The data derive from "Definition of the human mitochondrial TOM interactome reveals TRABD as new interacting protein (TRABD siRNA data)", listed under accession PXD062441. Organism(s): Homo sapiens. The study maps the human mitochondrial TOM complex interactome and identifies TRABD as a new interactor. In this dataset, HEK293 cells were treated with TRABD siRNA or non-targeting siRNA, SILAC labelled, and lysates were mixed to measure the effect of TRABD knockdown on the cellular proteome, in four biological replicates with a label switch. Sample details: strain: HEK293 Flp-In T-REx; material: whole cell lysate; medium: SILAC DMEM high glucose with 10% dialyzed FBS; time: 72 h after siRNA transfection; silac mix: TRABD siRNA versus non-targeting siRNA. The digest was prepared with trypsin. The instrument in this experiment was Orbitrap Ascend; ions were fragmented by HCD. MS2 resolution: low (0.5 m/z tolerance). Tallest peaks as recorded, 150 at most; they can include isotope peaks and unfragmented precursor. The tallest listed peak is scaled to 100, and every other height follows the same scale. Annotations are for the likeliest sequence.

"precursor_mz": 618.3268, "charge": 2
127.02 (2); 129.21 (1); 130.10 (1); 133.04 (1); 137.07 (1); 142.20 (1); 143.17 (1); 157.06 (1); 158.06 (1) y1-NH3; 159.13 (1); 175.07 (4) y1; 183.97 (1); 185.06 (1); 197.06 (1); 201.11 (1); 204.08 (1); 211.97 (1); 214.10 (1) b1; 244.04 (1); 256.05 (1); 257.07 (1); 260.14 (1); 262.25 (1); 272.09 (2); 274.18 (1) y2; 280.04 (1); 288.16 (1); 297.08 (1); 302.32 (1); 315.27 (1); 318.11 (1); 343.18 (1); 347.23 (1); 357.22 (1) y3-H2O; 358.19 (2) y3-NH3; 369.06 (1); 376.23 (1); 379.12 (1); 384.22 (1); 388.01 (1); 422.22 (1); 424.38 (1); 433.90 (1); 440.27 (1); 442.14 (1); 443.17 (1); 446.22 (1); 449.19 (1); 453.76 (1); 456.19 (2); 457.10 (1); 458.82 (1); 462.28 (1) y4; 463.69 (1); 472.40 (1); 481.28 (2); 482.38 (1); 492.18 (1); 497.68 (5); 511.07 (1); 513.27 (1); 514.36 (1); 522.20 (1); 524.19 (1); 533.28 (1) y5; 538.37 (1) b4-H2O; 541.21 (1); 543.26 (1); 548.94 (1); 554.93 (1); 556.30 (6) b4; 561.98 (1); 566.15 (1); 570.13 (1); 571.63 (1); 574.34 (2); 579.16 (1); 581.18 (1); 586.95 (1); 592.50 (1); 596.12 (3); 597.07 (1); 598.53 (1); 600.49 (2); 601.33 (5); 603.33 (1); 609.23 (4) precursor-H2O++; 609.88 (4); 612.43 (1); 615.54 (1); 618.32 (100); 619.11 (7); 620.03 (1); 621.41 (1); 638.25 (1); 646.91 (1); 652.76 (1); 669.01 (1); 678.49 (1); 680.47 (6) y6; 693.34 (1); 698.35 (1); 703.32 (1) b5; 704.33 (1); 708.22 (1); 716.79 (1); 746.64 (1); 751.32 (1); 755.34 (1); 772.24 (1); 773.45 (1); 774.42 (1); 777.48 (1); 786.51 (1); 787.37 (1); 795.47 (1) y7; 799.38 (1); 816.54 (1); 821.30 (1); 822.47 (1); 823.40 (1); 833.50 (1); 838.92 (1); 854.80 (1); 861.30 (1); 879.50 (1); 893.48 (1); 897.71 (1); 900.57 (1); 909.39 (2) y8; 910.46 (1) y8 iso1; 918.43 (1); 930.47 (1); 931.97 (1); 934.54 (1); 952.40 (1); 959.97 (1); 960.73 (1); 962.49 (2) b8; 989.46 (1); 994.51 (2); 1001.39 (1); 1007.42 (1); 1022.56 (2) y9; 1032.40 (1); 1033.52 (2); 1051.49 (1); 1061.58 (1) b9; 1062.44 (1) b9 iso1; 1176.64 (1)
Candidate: [+57.0215]-RLNDFASTVR
Est. probability: 0.85
Modifications: carbamidomethylation on the N-terminus | Molecular formula: C52H86N18O17 | Monoisotopic mass: 1234.6418 Da | Error: -2.3 ppm | Cleavages seen: 8 of 9 | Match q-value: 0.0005 | Precursor neutral mass: 1234.639 Da